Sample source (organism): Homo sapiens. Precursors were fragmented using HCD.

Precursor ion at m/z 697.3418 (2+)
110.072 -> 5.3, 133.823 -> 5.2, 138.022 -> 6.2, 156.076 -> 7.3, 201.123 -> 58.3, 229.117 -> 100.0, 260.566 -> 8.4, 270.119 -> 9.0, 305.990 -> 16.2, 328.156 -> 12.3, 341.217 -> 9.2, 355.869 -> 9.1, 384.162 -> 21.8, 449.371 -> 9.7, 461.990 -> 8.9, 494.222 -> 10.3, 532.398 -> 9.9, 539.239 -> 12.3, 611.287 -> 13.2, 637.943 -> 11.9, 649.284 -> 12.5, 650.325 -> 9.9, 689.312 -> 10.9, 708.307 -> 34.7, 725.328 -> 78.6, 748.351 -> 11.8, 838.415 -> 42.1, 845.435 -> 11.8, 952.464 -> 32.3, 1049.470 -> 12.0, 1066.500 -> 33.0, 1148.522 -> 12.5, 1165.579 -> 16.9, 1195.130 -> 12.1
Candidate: VEVNNLNNLNNH (near certain)
Taxon: Homo sapiens
Precursor neutral mass: 1392.669 Da
Annotation: 229.117: b2, 725.328: y6, 201.123: a2, 838.415: y7, 708.307: y6-NH3, 1066.500: y9, 952.464: y8, 384.162: y3, 1165.579: y10, 611.287: y5, 539.239: b5-NH3, 1049.470: y9-NH3, 270.119: y2, 156.076: y1, 110.072: Imm-H